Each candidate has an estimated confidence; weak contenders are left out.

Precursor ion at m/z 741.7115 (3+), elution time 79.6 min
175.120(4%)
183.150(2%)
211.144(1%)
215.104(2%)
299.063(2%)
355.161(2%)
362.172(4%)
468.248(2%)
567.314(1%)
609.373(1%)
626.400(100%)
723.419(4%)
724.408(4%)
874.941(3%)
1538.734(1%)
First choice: VDFIPISGFEGDNLIEKSDK (0.60)
Observed mass: 2222.113 Da
Annotation: 215.104 b2+, 362.172 b3+, 874.941 y16++, 1538.734 y14+

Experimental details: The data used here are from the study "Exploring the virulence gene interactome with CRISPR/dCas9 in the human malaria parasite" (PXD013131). Material from Plasmodium falciparum 3D7 was analysed. Recorded for this sample: strain: 3D7. enzyme=trypsin. Fragmentation was carried out by HCD, with Q Exactive HF-X as the instrument.